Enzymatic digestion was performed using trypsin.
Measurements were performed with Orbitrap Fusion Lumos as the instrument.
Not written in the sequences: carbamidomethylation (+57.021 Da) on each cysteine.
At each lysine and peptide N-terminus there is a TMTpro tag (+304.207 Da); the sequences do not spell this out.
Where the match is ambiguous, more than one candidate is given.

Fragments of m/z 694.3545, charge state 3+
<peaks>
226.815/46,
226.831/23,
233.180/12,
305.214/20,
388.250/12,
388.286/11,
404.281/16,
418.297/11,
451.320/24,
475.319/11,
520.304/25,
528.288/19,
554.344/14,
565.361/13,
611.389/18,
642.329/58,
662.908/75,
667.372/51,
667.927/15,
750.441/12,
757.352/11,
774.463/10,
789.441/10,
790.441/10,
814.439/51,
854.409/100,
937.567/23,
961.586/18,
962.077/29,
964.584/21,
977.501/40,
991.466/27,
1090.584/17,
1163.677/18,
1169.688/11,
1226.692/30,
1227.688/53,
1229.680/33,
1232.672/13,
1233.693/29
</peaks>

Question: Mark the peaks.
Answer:
528.288 → y4
642.329 → y5
757.352 → y6
854.409 → y7
991.466 → y8
520.304 → b2
667.372 → b3
814.439 → b4
977.501 → b5
1090.584 → b6
305.214 → tag ion

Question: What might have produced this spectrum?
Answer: SQFFYIHPDNPQQR (confidence 99%)